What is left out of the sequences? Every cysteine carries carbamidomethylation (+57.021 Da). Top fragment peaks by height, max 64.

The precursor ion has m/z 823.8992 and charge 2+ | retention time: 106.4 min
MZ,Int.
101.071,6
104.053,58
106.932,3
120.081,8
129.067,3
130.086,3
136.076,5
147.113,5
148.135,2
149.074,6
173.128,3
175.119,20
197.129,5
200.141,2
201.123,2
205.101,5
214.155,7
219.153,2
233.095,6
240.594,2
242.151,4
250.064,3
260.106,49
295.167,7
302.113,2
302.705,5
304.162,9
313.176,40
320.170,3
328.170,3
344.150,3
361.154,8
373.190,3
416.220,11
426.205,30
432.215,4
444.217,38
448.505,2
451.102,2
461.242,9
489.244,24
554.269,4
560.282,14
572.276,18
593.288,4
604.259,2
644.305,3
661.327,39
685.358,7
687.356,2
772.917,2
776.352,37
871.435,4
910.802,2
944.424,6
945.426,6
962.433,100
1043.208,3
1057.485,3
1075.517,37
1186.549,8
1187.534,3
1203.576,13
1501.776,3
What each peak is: no assignments
Peptide call: unidentified

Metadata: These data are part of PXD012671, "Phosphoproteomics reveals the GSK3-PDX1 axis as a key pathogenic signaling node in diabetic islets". The study's record names Homo sapiens and Mus musculus. Sample details: material: pancreatic islets. Protease: trypsin. Instrument: Q Exactive, HCD.